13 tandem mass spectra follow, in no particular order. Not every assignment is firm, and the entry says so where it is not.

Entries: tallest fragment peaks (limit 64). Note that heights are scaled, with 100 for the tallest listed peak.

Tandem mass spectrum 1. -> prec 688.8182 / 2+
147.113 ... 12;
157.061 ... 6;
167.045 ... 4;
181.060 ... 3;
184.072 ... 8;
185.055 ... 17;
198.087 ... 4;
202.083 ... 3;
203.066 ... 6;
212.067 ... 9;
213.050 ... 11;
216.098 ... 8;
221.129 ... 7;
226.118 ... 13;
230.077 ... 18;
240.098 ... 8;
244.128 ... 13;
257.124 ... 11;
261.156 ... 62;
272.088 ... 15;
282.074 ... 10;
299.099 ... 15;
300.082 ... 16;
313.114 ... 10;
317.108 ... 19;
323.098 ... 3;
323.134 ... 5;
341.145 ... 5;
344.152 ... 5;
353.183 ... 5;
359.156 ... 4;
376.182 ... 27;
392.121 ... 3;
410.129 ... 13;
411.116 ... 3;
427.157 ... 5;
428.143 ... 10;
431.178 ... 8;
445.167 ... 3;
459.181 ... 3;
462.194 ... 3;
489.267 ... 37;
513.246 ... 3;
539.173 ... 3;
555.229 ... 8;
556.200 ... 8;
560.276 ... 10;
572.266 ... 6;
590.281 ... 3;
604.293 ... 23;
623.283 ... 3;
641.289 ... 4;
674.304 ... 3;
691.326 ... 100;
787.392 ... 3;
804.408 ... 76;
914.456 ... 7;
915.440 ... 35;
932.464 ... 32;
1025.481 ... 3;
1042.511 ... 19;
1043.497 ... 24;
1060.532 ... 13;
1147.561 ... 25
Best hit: N[Deamidated]NSQQLSDLDNK
Posterior probability: 55%
Competing matches: NN[Deamidated]SQQLSDLDNK (40%)
These differ only in where the modification sits.
Labelled peaks (first sequence): 147.113 = y1, 185.055 = int SD-H2O, 198.087 = int SQ-H2O, 202.083 = a2, 203.066 = int SD, 212.067 = b2-H2O, 213.050 = b2-NH3, 216.098 = int SQ, 230.077 = b2, 244.128 = y2-NH3, 257.124 = int QQ, 261.156 = y2, 299.099 = b3-H2O, 300.082 = b3-NH3, 317.108 = b3, 359.156 = y3-NH3, 376.182 = y3, 427.157 = b4-H2O, 428.143 = b4-NH3, 431.178 = int SDLD, 445.167 = b4, 489.267 = y4, 556.200 = b5-NH3, 604.293 = y5, 674.304 = y6-NH3, 691.326 = y6, 804.408 = y7, 914.456 = y8-H2O, 915.440 = y8-NH3, 932.464 = y8, 1042.511 = y9-H2O, 1043.497 = y9-NH3, 1060.532 = y9, 1147.561 = y10

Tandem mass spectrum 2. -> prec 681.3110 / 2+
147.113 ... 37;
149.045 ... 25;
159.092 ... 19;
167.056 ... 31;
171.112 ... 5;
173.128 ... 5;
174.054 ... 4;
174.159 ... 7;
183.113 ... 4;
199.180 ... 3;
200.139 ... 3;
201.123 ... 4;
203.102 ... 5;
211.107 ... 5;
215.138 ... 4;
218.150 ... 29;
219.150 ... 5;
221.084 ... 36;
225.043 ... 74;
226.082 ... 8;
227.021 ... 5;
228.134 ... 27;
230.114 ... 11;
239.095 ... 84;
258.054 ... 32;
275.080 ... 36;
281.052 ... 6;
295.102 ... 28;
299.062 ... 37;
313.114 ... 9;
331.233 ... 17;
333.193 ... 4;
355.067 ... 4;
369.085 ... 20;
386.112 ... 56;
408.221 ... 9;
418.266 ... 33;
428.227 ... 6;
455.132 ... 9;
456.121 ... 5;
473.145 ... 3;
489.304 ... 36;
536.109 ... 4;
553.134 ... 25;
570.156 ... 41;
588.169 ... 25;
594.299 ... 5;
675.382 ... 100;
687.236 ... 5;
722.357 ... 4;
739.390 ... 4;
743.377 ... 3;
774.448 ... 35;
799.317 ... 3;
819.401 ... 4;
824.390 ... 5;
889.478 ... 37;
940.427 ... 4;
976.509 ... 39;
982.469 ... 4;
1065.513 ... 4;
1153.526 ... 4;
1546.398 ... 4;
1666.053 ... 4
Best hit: C[Carbamidomethyl]NQ[Ammonia-loss]SDVWASLAK
Posterior probability: 75%
Labelled peaks: 147.113 = y1, 159.092 = immonium W, 200.139 = y2-H2O, 201.123 = y2-NH3, 218.150 = y2, 226.082 = int NQ[Ammonia-loss], 258.054 = b2-NH3, 275.080 = b2, 295.102 = int NQ[Ammonia-loss]S-H2O, 313.114 = int NQ[Ammonia-loss]S, 331.233 = y3, 369.085 = b3-NH3, 386.112 = b3, 418.266 = y4, 455.132 = b4-H2O, 456.121 = b4-NH3, 473.145 = b4, 489.304 = y5, 570.156 = b5-H2O, 588.169 = b5, 675.382 = y6, 687.236 = b6, 774.448 = y7, 889.478 = y8, 976.509 = y9

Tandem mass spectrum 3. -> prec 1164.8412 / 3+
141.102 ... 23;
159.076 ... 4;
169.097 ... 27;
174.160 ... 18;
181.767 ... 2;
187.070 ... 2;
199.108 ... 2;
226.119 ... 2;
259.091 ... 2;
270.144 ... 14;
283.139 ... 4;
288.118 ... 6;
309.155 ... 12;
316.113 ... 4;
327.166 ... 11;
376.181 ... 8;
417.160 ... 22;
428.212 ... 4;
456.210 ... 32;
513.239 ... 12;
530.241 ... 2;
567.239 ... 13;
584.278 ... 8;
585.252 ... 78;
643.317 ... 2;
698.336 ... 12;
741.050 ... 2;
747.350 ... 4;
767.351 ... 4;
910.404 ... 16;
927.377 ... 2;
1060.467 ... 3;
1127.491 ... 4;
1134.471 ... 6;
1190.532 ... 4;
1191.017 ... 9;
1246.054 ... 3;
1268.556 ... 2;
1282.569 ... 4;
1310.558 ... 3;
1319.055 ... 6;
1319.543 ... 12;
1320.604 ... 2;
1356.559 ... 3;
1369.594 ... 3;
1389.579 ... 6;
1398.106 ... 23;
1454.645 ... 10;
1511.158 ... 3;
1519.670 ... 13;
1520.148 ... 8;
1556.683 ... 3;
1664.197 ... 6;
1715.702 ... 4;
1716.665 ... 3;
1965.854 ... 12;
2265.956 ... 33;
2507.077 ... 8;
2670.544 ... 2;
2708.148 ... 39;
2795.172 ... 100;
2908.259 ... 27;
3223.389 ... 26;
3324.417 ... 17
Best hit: [Delta:H(2)C(2)]-AATGEEISAEELGGADLHC[Carbamidomethyl]GESGVTDYYAHNDK
Posterior probability: 90%
Labelled peaks: 141.102 = a2, 159.076 = int TG, 169.097 = b2, 187.070 = int GE, 259.091 = int EE, 270.144 = b3, 288.118 = int TGE, 309.155 = b4-H2O, 316.113 = int GEE, 327.166 = b4, 376.181 = y3, 417.160 = int TGEE, 428.212 = a5, 456.210 = b5, 513.239 = y4, 567.239 = b6-H2O, 584.278 = y5, 585.252 = b6, 698.336 = b7, 747.350 = y6, 767.351 = b8-H2O, 910.404 = y7, 1134.471 = b23(2+), 1282.569 = y11, 1310.558 = y24-NH3(2+), 1319.055 = y24(2+), 1369.594 = y12, 1389.579 = y26-NH3(2+), 1398.106 = y26(2+), 1454.645 = y27(2+), 1715.702 = y15, 1965.854 = y17, 2265.956 = y21, 2708.148 = y25, 2795.172 = y26, 2908.259 = y27, 3223.389 = y30, 3324.417 = y31

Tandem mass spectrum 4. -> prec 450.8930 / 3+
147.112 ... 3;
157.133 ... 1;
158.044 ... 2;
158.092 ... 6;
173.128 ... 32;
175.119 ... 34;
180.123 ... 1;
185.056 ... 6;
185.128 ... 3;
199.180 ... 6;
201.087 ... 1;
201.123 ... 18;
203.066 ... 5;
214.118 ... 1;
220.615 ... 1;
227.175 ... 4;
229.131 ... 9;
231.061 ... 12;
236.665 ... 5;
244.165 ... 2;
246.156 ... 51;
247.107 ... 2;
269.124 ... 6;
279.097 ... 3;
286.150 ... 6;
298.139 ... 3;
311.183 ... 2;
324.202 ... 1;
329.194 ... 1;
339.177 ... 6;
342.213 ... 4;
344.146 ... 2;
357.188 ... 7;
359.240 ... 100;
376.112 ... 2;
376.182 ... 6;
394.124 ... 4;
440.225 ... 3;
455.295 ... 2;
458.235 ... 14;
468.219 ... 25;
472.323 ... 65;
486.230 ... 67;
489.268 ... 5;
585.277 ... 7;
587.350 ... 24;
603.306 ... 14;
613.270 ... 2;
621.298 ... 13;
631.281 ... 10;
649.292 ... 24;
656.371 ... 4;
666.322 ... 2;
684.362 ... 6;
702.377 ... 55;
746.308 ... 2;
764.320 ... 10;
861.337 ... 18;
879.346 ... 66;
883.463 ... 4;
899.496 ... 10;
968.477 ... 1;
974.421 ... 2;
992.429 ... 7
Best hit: ERAEYN[Deamidated]DLLAR
Posterior probability: 99%
Labelled peaks: 157.133 = int LA-CO, 158.092 = y1-NH3, 175.119 = y1, 180.123 = y3(2+), 185.128 = int LA, 199.180 = int LL-CO, 201.087 = int AE, 203.066 = int N[Deamidated]D-CO, 227.175 = int LL, 229.131 = y2-NH3, 231.061 = int N[Deamidated]D, 236.665 = y4(2+), 246.156 = y2, 269.124 = b2-NH3, 279.097 = int YN[Deamidated], 286.150 = b2, 329.194 = a3, 339.177 = b3-H2O, 342.213 = y3-NH3, 344.146 = int N[Deamidated]DL, 357.188 = b3, 359.240 = y3, 394.124 = int YN[Deamidated]D, 455.295 = y4-NH3, 458.235 = a4, 468.219 = b4-H2O, 472.323 = y4, 486.230 = b4, 587.350 = y5, 621.298 = a5, 631.281 = b5-H2O, 649.292 = b5, 684.362 = y6-H2O, 702.377 = y6, 746.308 = b6-H2O, 764.320 = b6, 861.337 = b7-H2O, 879.346 = b7, 974.421 = b8-H2O, 992.429 = b8

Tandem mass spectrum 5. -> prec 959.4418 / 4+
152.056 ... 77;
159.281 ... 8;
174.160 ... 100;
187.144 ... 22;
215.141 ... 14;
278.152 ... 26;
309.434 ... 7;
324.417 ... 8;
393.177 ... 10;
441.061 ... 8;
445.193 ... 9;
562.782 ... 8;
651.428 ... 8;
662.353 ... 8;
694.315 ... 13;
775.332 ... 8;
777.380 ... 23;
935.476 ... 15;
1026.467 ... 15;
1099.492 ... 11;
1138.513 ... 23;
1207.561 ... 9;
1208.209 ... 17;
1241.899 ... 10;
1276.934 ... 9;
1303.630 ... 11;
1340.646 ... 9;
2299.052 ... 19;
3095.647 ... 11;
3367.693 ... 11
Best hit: ITDDLEAHQDPSTLTEQEEQRVC[Carbamidomethyl]YAQN[Deamidated]AVVDMK
Posterior probability: 85%
Labelled peaks: 187.144 = a2, 215.141 = b2, 278.152 = y2, 393.177 = y3, 445.193 = b4, 662.353 = y6, 777.380 = y7, 1026.467 = y26(3+), 1099.492 = y18(2+), 1138.513 = b10, 1207.561 = y31(3+), 2299.052 = y19

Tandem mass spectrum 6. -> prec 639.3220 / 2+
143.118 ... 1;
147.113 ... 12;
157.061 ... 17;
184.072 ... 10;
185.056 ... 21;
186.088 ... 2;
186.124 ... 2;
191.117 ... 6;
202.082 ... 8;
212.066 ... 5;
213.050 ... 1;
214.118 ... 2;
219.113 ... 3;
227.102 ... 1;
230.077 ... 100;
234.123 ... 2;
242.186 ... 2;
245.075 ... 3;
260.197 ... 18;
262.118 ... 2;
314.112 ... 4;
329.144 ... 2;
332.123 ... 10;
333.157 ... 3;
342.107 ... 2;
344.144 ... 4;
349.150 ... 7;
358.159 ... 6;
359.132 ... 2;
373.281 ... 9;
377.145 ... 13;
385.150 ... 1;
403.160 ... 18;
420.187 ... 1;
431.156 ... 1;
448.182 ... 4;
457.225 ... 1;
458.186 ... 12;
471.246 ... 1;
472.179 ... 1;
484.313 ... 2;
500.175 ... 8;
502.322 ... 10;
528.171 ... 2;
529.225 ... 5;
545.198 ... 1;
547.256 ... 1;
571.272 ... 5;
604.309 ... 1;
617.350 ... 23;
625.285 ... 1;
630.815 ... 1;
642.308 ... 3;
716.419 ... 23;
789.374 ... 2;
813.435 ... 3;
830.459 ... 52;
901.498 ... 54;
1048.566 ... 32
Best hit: NN[Deamidated]FANVDEILK
Posterior probability: 55%
Competing matches: N[Deamidated]NFANVDEILK (45%)
These differ only in where the modification sits.
Labelled peaks (first sequence): 147.113 = y1, 186.088 = int AN, 186.124 = int NV-CO, 191.117 = int FA-CO, 202.082 = a2, 212.066 = b2-H2O, 213.050 = b2-NH3, 214.118 = int NV, 219.113 = int FA, 230.077 = b2, 242.186 = y2-H2O, 245.075 = int DE, 260.197 = y2, 329.144 = int NVD, 333.157 = int FAN, 344.144 = int VDE, 349.150 = a3, 358.159 = int DEI, 359.132 = b3-H2O, 373.281 = y3, 377.145 = b3, 420.187 = a4, 431.156 = b4-NH3, 448.182 = b4, 457.225 = int VDEI, 458.186 = int NVDE, 471.246 = int DEIL, 484.313 = y4-H2O, 502.322 = y4, 545.198 = b5-NH3, 617.350 = y5, 716.419 = y6, 813.435 = y7-NH3, 830.459 = y7, 901.498 = y8, 1048.566 = y9

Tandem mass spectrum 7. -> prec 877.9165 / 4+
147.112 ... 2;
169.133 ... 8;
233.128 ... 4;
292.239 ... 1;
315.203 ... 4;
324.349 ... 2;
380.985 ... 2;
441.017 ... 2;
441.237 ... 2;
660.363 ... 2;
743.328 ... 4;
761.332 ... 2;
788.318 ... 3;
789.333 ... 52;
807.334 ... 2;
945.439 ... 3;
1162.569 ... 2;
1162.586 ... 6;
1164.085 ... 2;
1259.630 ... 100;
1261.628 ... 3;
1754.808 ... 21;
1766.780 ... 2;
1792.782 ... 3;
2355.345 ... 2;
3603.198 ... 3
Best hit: FSATQALDHEWFTEEPYPVPPEEFPTFPAK isolated at M+1
Posterior probability: 60%
Labelled peaks: 147.112 = y1, 315.203 = y3, 660.363 = y6, 1162.586 = y10, 1259.630 = y11, 1792.782 = b15

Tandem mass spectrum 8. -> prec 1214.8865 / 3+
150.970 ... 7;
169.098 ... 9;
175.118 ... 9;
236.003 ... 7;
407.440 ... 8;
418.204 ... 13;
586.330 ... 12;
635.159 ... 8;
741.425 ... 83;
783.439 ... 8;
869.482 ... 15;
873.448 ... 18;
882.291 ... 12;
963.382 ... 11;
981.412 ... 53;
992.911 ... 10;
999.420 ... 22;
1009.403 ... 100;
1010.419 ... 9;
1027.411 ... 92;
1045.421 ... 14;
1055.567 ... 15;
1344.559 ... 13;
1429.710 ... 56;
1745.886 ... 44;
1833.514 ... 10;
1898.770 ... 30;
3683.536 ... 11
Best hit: YGGRPSYGGGGYGN[Deamidated]GGGYGYPAFGPGYWQPLIQDR
Posterior probability: 40%
Labelled peaks: 175.118 = y1, 418.204 = y3, 741.425 = y6, 869.482 = y7, 1055.567 = y8, 1344.559 = b14, 1429.710 = y12, 1898.770 = b20

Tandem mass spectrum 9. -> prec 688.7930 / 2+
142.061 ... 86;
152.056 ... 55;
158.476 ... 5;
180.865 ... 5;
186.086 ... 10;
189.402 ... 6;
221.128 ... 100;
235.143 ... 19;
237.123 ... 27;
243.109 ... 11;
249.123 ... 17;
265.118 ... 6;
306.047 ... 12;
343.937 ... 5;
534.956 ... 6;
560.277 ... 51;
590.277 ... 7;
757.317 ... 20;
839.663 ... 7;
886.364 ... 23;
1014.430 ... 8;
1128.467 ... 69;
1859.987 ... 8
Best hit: TFNQQ[Deamidated]C[Carbamidomethyl]FSSEK
Posterior probability: 90%
Labelled peaks: 221.128 = a2, 243.109 = int NQ, 249.123 = b2, 757.317 = y6, 886.364 = y7, 1014.430 = y8, 1128.467 = y9

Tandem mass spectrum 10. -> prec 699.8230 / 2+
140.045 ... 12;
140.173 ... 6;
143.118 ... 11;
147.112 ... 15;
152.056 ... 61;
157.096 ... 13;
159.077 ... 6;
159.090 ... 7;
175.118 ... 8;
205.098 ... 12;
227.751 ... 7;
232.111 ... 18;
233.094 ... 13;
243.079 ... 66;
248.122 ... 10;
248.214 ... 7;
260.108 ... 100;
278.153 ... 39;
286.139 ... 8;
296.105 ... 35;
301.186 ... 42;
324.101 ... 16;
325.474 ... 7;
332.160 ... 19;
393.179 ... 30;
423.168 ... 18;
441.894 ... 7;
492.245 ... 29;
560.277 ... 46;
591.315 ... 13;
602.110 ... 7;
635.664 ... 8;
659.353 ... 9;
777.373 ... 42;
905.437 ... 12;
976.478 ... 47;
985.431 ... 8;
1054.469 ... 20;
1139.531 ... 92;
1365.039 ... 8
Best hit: VC[Carbamidomethyl]YAQN[Deamidated]AVVDMK
Posterior probability: 95%
Labelled peaks: 147.112 = y1, 232.111 = a2, 260.108 = b2, 278.153 = y2, 286.139 = int N[Deamidated]AV, 296.105 = int C[Carbamidomethyl]Y-CO, 324.101 = int C[Carbamidomethyl]Y, 393.179 = y3, 423.168 = b3, 492.245 = y4, 591.315 = y5, 777.373 = y7, 905.437 = y8, 976.478 = y9, 1139.531 = y10

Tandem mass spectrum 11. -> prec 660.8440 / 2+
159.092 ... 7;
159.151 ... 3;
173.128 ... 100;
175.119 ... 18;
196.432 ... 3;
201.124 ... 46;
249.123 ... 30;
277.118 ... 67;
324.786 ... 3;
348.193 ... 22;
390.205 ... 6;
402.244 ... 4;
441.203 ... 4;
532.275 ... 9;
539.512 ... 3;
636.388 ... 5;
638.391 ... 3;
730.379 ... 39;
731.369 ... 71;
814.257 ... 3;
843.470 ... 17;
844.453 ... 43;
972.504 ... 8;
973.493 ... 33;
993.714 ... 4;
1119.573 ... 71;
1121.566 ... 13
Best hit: SIFEIAQELN[Deamidated]R
Posterior probability: 65%
Competing matches: SIFEIAQ[Deamidated]ELNR (10%)
These differ only in where the modification sits.
Labelled peaks (first sequence): 173.128 = a2, 175.119 = y1, 201.124 = b2, 249.123 = int FE-CO, 277.118 = int FE, 348.193 = b3, 390.205 = int IFE, 532.275 = y4, 731.369 = y6, 844.453 = y7, 973.493 = y8

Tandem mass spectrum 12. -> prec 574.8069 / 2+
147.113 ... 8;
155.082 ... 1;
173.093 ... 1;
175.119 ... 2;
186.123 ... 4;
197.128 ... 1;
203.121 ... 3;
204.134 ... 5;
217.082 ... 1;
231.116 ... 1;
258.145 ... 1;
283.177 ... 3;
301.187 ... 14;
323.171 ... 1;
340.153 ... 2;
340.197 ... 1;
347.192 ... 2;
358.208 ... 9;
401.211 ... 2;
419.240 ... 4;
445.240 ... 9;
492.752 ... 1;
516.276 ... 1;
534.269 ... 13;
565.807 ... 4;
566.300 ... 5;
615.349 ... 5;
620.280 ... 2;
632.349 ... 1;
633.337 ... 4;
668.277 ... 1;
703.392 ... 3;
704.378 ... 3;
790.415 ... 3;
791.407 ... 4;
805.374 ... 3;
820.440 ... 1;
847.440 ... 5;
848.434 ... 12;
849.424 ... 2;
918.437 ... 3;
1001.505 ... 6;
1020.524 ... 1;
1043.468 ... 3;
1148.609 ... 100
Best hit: RYVN[Deamidated]VASGPGK
Posterior probability: 99%
Labelled peaks: 147.113 = y1, 186.123 = y2-H2O, 204.134 = y2, 258.145 = int VAS, 283.177 = y3-H2O, 301.187 = y3, 340.197 = y4-H2O, 358.208 = y4, 419.240 = b3, 445.240 = y5, 492.752 = b10-H2O(2+), 516.276 = y6, 534.269 = b4, 565.807 = precursor-H2O(2+), 566.300 = precursor-NH3(2+), 615.349 = y7, 633.337 = b5, 704.378 = b6, 791.407 = b7, 848.434 = b8, 1148.609 = precursor

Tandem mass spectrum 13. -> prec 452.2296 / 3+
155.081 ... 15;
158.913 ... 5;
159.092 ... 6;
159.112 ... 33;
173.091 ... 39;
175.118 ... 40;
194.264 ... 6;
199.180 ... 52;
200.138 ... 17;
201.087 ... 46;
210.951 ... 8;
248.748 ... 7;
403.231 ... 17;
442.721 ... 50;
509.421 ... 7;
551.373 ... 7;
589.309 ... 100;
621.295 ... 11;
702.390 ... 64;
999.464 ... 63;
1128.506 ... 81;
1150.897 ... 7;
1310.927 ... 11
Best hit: LLEN[Deamidated]ENYFRR
Posterior probability: 98%
Labelled peaks: 175.118 = y1, 199.180 = a2, 442.721 = y6(2+), 621.295 = y9(2+), 999.464 = y7, 1128.506 = y8

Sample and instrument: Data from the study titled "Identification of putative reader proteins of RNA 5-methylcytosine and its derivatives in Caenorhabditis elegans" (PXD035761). Biological source: Caenorhabditis elegans. RNA pulldown study to find proteins that read 5-methylcytosine (m5C) and its oxidised derivatives (hm5C, hm5Cm, f5C) in C. elegans. Biotinylated RNA baits carrying modified cytosines in single-strand, double-strand and loop contexts were incubated with whole-worm lysates from gravid adults, with beads-only and unmodified-C baits as controls, in biological triplicate. Digestion enzyme: trypsin. The measurements were made on Q Exactive. Peaks come from MaxQuant's processed lists, in which most multiply charged fragments are given as 1+.